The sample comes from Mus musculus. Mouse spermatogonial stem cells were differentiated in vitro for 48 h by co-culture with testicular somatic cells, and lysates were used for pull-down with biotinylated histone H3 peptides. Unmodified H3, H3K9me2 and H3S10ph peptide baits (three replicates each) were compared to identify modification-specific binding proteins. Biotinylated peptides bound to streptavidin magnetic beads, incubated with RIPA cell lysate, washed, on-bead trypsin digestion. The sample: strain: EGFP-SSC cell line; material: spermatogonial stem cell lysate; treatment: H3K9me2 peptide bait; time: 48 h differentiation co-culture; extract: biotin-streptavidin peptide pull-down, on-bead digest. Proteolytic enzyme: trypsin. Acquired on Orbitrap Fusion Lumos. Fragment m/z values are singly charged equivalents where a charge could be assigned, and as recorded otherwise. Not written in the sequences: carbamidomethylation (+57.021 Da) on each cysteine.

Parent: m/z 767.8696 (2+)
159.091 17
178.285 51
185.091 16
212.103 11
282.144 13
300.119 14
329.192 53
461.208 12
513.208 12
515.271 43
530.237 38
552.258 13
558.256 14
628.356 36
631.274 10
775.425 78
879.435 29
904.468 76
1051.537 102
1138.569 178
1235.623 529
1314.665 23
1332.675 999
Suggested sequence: SDPPSFEFLWGPR (confident)
Chemical formula: C73H99N17O20
Calculated mass: 1533.7252 Da
Bond coverage: 9 of 12
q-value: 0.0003
Source protein: Melanoma-associated antigen B4 (Mageb4, A2A9R3)
Protein positions: 266-278
Residues whose order the peaks leave open: S1-D2, G11-R13
What each peak is: imm. W = 159.091, int. PS = 185.091, int. PPS = 282.144, b3 = 300.119, y3 = 329.192, y4 = 515.271, int. PPSFE = 558.256, y5 = 628.356, b6 = 631.274, y6 = 775.425, y7 = 904.468, y8 = 1051.537, y9 = 1138.569, y10 = 1235.623, y11-H2O = 1314.665, y11 = 1332.675